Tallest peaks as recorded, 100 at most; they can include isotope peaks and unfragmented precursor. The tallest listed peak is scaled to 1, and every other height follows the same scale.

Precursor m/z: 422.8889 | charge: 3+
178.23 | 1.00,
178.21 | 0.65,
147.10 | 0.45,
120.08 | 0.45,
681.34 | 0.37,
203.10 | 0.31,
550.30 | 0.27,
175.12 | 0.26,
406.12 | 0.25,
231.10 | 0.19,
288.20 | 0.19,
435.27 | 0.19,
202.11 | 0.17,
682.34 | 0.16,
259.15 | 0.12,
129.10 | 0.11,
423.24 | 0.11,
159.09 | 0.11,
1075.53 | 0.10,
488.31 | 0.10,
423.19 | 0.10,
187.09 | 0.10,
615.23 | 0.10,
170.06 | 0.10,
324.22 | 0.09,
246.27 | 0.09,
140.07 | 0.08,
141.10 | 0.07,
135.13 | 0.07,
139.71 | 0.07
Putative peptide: TELK(gg)MDFLR
Est. probability: 0.99
PTMs: a diglycine remnant of ubiquitin on K4
Molecular formula: C55H91N15O17S
Precursor error: +0.8 ppm
Matched intensity: 37%
Backbone bonds with an ion: 6 of 8
Protein match: Dachshund homolog 1 (DACH1, Q9UI36)
Position in protein: 648-656
Neutral mass: 1265.645 Da
Residues the ladder does not order: T1-E2, L3-K4
Peak labels: 175.12 y1+; 288.20 y2+; 435.27 y3+; 550.30 y4+; 681.34 y5+; 231.10 b2+; 203.10 a2+; 120.08 immonium F; 682.34 y5+ isotope

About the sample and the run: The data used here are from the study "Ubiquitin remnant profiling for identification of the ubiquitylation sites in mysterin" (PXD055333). The sample analysed here came from Homo sapiens. HEK293T lysates trypsin-digested; K-ε-GG ubiquitin remnant peptides enriched (PTMScan kit); EASY-nLC 1200 C18 120-min gradient; Orbitrap Fusion Lumos DDA, HCD 30%. The digest was prepared with trypsin. Instrument = Orbitrap Fusion Lumos; fragmentation = HCD.